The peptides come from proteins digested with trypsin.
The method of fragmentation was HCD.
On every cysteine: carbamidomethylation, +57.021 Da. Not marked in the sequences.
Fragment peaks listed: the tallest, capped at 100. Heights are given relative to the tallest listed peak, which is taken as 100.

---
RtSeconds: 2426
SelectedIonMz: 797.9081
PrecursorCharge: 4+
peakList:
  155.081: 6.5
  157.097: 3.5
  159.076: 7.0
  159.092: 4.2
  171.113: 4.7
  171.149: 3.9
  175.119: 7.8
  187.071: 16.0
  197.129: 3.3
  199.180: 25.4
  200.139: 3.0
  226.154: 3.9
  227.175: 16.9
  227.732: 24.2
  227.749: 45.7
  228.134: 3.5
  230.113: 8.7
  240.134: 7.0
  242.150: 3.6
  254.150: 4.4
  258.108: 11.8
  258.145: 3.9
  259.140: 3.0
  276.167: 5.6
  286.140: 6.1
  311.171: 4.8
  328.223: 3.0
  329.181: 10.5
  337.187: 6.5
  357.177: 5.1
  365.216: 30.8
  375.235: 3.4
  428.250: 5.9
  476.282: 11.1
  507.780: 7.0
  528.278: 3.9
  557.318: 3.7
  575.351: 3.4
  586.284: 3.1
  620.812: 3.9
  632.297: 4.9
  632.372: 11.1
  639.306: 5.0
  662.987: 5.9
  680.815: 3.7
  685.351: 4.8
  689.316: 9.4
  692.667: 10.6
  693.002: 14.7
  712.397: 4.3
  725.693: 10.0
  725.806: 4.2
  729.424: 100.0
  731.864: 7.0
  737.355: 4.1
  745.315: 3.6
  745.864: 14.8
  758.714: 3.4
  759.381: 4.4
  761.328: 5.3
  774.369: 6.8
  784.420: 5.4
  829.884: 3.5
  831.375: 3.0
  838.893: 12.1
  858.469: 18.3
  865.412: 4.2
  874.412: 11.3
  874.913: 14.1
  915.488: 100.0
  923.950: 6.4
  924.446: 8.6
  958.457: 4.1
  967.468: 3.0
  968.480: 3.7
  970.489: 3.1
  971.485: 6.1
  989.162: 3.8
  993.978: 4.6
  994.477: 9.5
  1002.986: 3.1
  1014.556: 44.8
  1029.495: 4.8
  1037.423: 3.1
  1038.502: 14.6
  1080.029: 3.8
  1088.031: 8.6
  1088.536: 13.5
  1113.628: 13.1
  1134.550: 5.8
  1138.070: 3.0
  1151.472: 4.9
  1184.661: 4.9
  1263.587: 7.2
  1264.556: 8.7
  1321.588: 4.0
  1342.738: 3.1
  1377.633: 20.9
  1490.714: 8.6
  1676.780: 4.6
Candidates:
1) ILTVEDHYYEGGIGEAVSAAVVGEPGVTVTR 99%
Mods: none
Calculated mass: 3187.6037 Da
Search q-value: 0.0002
Fragment assignments:
ion	m/z
y7+	729.424
y9+	915.488
y10+	1014.556
y7++	365.216
a2+	199.180
b12+	1377.633
y8+	858.469
b2+	227.175
internal EG	187.071
b13++	745.864
b20++	1038.502
b16++ M+1	874.913
b21++ M+1	1088.536
y11+	1113.628
b15++	838.893
internal GEA	258.108
b16++	874.412
y6+	632.372
y4+	476.282
internal AVSA	329.181
b19-H2O++ M+1	994.477
b12++	689.316
internal SAA	230.113
b21++	1088.031
b17++ M+1	924.446
b13+	1490.714
y1+	175.119
b10+	1263.587
internal SA	159.076
internal AVS-H2O	240.134
y10++	507.780
b14++	774.369
internal PG	155.081
b17++	923.950
b8+	971.485
internal VGE	286.140
b9+	1134.550
y2+	276.167
internal EGGI	357.177
b10++	632.297
y12+	1184.661
b20-H2O++	1029.495
internal GI	171.113
b15+	1676.780
b19-H2O++	993.978
internal PGV	254.150
y7-NH3+	712.397
b16-H2O++	865.412
b18-H2O++	958.457
internal AVS	258.145
y11++	557.318
internal AAV	242.150
internal GGI	228.134
internal VG	157.097
b15-H2O++	829.884
y5+	575.351
y3+	375.235
y14+	1342.738
b19++	1002.986
b3+	328.223
y2-NH3+	259.140
b18++	967.468